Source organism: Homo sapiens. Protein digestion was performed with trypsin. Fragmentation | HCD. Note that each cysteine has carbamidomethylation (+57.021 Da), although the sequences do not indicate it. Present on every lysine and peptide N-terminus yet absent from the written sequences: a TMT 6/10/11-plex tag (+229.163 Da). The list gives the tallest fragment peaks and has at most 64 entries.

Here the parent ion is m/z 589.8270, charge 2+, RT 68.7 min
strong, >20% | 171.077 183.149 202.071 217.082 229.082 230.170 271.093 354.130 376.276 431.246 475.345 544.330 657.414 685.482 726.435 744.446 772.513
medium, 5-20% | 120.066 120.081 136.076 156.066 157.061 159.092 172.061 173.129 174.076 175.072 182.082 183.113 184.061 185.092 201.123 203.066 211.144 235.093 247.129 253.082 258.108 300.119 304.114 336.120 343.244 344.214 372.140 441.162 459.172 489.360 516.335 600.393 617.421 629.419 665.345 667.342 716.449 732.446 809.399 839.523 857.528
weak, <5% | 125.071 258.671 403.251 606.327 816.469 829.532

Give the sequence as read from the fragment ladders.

The precursor has m/z 589.8270 and charge 2+, which gives a neutral mass of 1177.639 Da.

b ladder, starting at 1.007 for a proton, read from the N-terminus:
b1 344.214: +343.207 = N with the terminal +229.16
b2 431.246: +87.032 = S
b3 544.330: +113.084 = L/I
b4 657.414: +113.084 = L/I
b5 744.446: +87.032 = S
b6 857.528: +113.082 = L/I
The gap from the last b ion to the whole peptide (MH+, less water) is 303.11, which corresponds to a gap (residues unknown)

The steps fix NSLLSL[303.11], where a mass stands for residues that they leave open. I and L are not distinguished.

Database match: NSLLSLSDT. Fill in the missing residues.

303.11 = SDT (calculated 303.107)
Its calculated mass is 1177.639 Da, and the precursor gives 1177.639.

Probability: 99%
Assignments: 120.066 = y(1), 217.082 = y(2)-H2O, 230.170 = whole tag, 235.093 = y(2), 304.114 = y(3)-H2O, 344.214 = b(1), 403.251 = a(2), 431.246 = b(2), 516.335 = a(3), 544.330 = b(3), 629.419 = a(4), 657.414 = b(4), 716.449 = a(5), 726.435 = b(5)-H2O, 744.446 = b(5), 829.532 = a(6), 839.523 = b(6)-H2O, 857.528 = b(6)